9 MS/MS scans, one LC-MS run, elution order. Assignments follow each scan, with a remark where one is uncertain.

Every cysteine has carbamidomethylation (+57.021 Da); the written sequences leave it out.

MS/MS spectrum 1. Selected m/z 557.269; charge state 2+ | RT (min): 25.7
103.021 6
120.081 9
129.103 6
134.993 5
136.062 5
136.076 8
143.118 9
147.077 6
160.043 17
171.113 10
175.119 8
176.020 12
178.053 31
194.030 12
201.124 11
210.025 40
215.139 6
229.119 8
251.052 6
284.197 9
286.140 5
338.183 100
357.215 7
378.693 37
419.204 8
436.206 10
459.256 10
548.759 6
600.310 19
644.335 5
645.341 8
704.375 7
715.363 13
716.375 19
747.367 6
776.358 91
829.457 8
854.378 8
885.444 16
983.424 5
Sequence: LEDFRDYR (good, 95%)
Calculated monoisotopic mass: 1112.5251 Da
Bonds covered: 4 of 7
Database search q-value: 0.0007
Precursor neutral mass: 1112.523 Da
Peak assignments: 120.081 = imm F, 136.076 = imm Y, 175.119 = y1, 215.139 = a2, 338.183 = y2, 378.693 = y5 2+, 419.204 = DFR internal, 436.206 = y6 2+, 548.759 = parent-NH3 2+, 776.358 = b6, 854.378 = y6-NH3, 983.424 = y7-NH3

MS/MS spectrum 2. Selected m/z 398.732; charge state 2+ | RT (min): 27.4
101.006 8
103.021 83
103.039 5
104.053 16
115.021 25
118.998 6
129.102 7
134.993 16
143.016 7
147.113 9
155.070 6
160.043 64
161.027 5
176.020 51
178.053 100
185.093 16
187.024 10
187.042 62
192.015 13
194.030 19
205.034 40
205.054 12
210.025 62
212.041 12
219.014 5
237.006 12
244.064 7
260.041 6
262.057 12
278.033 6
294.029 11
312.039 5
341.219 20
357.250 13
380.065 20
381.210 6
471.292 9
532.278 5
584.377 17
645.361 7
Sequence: DPLNPIK (good, 90%)
Calculated monoisotopic mass: 795.4491 Da
Bonds covered: 5 of 6
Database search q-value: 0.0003
Precursor neutral mass: 795.449 Da
Peak assignments: 129.102 = y1-H2O, 147.113 = y1, 185.093 = a2, 341.219 = y6 2+, 357.250 = y3, 471.292 = y4, 584.377 = y5

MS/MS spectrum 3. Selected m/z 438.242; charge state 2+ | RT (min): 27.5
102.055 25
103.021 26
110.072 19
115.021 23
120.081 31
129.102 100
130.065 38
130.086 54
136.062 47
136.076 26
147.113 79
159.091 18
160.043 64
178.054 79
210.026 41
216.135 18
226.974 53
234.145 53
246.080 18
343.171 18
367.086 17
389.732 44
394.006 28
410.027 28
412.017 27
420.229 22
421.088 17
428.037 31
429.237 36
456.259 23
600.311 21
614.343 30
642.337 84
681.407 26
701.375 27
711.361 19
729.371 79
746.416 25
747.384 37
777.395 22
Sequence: (ac)-SGRLWSK (firm, 99%)
Calculated monoisotopic mass: 874.4661 Da
Bonds covered: 5 of 6
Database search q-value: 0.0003
Precursor neutral mass: 874.469 Da
Peak assignments: 102.055 = a1, 129.102 = y1-H2O, 130.086 = y1-NH3, 147.113 = y1, 159.091 = imm W, 216.135 = y2-H2O, 234.145 = y2, 343.171 = b3, 420.229 = y3, 429.237 = parent-H2O 2+, 456.259 = b4, 614.343 = a5, 642.337 = b5, 701.375 = a6, 711.361 = b6-H2O, 729.371 = b6, 746.416 = y6

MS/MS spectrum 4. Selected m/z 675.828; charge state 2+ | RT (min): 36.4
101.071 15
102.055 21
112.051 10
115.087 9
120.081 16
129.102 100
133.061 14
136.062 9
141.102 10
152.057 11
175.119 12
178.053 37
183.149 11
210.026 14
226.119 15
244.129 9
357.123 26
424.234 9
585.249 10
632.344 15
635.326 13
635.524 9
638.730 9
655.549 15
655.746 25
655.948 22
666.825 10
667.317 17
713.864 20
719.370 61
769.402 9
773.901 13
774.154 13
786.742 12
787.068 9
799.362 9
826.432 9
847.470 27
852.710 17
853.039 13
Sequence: (pyro)-QMNFKSNTLER (firm, 99%)
Calculated monoisotopic mass: 1349.6398 Da
Bonds covered: 5 of 10
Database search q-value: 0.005
Precursor neutral mass: 1349.641 Da
Peak assignments: 101.071 = imm Q, 102.055 = imm E, 120.081 = imm F, 175.119 = y1, 357.123 = b3, 424.234 = y7 2+, 632.344 = y5, 666.825 = parent-H2O 2+, 667.317 = parent-NH3 2+, 719.370 = y6, 847.470 = y7

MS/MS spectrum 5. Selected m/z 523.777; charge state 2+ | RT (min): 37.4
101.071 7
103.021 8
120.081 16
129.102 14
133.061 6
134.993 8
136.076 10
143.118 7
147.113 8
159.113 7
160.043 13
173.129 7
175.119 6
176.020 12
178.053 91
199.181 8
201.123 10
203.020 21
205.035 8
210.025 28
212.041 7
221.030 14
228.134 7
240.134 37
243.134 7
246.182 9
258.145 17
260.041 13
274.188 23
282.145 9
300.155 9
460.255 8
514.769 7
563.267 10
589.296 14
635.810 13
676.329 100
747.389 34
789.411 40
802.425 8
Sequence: GSLLSEADVR (firm, 99%)
Calculated monoisotopic mass: 1045.5404 Da
Bonds covered: 6 of 9
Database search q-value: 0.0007
Precursor neutral mass: 1045.539 Da
Peak assignments: 175.119 = y1, 240.134 = b3-H2O, 258.145 = b3, 274.188 = y2, 460.255 = y4, 514.769 = parent-H2O 2+, 589.296 = y5, 676.329 = y6, 789.411 = y7

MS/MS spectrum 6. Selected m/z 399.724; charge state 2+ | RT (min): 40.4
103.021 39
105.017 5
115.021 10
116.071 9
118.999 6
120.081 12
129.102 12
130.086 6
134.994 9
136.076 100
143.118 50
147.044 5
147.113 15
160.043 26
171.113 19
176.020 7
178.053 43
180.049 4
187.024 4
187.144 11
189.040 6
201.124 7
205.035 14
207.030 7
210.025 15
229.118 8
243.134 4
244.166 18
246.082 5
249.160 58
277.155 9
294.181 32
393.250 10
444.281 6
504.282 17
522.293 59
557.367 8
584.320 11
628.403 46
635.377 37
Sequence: TLPWGPK (tentative, 60%); other (tentative, 40%)
Precursor neutral mass: 797.433 Da
Peak assignments: 129.102 = y1-H2O, 130.086 = y1-NH3, 147.113 = y1, 187.144 = a2, 244.166 = y2, 294.181 = b3-H2O, 584.320 = y5

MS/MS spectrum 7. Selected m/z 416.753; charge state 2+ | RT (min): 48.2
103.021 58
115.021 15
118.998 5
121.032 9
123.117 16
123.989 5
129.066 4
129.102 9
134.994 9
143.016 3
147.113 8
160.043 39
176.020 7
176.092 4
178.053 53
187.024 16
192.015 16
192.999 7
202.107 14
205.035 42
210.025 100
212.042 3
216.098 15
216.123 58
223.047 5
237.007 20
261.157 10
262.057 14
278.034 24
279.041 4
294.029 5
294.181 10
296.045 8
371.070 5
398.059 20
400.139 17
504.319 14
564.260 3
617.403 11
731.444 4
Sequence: TNLPIFK (good, 90%)
Calculated monoisotopic mass: 831.4854 Da
Bonds covered: 5 of 6
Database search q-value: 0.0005
Precursor neutral mass: 831.491 Da
Peak assignments: 129.102 = y1-H2O, 147.113 = y1, 216.098 = b2, 294.181 = y2, 504.319 = y4, 617.403 = y5, 731.444 = y6

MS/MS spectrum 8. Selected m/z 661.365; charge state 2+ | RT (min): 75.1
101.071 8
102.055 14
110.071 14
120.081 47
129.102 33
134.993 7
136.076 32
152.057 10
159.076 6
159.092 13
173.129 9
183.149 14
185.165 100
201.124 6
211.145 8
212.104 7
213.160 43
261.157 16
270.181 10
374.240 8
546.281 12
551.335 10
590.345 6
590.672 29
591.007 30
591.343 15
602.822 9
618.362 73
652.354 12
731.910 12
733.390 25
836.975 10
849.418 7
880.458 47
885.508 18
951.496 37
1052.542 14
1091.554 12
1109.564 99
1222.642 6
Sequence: VLGTAFDPFLGGK (firm, 99%)
Calculated monoisotopic mass: 1320.7078 Da
Bonds covered: 9 of 12
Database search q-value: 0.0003
Precursor neutral mass: 1320.715 Da
Peak assignments: 120.081 = imm F, 129.102 = y1-H2O, 159.076 = GT internal, 185.165 = a2, 213.160 = b2, 261.157 = y3, 270.181 = b3, 374.240 = y4, 546.281 = y11-H2O 2+, 602.822 = y12-H2O 2+, 618.362 = y6, 652.354 = parent-H2O 2+, 733.390 = y7, 880.458 = y8, 951.496 = y9, 1052.542 = y10, 1091.554 = y11-H2O, 1109.564 = y11, 1222.642 = y12

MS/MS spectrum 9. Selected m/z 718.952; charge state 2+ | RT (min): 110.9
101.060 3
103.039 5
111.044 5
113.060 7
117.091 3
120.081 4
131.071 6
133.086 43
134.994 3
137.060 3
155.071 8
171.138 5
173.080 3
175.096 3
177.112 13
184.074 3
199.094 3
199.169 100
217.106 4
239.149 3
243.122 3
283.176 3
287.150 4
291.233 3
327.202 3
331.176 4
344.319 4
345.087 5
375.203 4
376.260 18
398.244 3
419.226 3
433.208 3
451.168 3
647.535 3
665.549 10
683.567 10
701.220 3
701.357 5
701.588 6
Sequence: unidentified
Precursor neutral mass: 1435.889 Da

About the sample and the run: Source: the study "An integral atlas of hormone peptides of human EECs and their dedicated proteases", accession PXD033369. Organism(s): Homo sapiens. Conditions of this sample: genotype: PCSK1 and PCSK2 double knockout. enzyme=trypsin. The mass spectrometer used for acquisition was Orbitrap Exploris 480.